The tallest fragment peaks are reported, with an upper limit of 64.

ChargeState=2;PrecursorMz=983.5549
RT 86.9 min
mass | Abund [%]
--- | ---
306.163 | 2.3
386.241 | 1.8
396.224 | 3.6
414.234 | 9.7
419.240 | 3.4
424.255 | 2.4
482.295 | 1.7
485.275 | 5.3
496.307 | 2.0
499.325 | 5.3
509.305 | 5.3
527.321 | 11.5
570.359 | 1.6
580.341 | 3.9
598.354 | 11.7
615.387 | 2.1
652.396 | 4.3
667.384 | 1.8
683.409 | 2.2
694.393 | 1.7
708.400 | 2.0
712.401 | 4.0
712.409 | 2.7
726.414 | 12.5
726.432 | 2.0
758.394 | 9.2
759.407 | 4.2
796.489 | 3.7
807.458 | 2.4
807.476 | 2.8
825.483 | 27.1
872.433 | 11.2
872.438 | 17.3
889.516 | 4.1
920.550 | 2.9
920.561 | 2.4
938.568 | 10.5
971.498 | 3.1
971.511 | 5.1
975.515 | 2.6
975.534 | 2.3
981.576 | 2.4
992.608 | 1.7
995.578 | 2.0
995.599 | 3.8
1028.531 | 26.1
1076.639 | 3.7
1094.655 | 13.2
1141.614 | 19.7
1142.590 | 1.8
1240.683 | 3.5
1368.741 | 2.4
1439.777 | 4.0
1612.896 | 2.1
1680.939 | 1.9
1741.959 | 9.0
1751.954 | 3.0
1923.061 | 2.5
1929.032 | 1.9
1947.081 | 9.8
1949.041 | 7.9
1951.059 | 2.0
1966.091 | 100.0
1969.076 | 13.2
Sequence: LTAGAIAQVIGVNPNQIMR (99%)
Modifications: none | Precursor error: +6.2 ppm | Termini: one end was not made by the enzyme | Order taken from the database: L1-T2, G4-A5, P14-Q16, M18-R19
Ion assignments:
306.163 y2
419.240 y3
758.394 y6
872.438 y7
971.511 y8
1028.531 y9
1141.614 y10
1240.683 y11
1368.741 y12
1439.777 y13
1680.939 y16
1751.954 y17
414.234 b5
527.321 b6
598.354 b7
726.414 b8
825.483 b9
938.568 b10
995.599 b11
1094.655 b12
396.224 b5-H2O
509.305 b6-H2O
580.341 b7-H2O
708.400 b8-H2O
807.476 b9-H2O
920.561 b10-H2O
1076.639 b12-H2O
386.241 a5
499.325 a6
570.359 a7
1966.091 p

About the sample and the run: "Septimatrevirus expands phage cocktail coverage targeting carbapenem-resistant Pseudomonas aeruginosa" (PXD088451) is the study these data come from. Septimatrevirus and Pbunavirus phages were isolated and characterized for host range against carbapenem-resistant Pseudomonas aeruginosa, cytotoxicity and cocktail stability. Proteomics was used to characterize a purified phage preparation (virion proteins); a single run is deposited. The sample was digested using trypsin. Spectra from timsTOF HT.